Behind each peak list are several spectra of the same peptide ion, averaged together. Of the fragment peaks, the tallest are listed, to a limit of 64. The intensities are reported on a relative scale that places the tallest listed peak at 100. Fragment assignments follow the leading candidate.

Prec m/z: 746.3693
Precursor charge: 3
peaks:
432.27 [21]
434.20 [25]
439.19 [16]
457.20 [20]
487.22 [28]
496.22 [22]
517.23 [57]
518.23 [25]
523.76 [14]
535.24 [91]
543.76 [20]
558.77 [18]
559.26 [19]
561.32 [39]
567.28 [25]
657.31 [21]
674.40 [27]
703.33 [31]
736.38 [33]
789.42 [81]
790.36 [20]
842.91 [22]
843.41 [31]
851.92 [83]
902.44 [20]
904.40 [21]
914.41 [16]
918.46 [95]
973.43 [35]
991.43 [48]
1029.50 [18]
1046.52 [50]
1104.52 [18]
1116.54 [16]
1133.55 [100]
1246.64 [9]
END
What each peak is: 432.27 is y4, 561.32 is y5 +E, 674.40 is y6 +I, 789.42 is y7 +D, 918.46 is y8 +E, 1046.52 is y9 +Q, 523.76 is y9++, 1133.55 is y10 +S, 567.28 is y10++, 1246.64 is y11 +L, 851.92 is y16++, 902.44 is y17++ +T, 434.20 is b4, 535.24 is b5 +T, 703.33 is b7 +PA, 790.36 is b8 +S, 904.40 is b9 +N, 991.43 is b10 +S, 1104.52 is b11 +L, 1029.50 is y9-NH3, 558.77 is y10-NH3++, 842.91 is y16-H2O++, 843.41 is y16-NH3++, 517.23 is b5-H2O, 973.43 is b10-H2O, 457.20 is internal PASNS, 518.23 is b5-H2O M+1, 559.26 is y10-NH3++ M+1
Likeliest peptide: FSQATPASNSLSQEDIEALTK, very high, 99%
Modified residues: none; Chemical formula: C95H153N25O37; Calculated monoisotopic mass: 2236.0859 Da; Matched intensity: 86%; Bonds covered: 13 of 20; Order taken from the database: F1-A4, P6-A7, A18-K21

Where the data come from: The material is from Zea mays. MS/MS fragmentation: CID.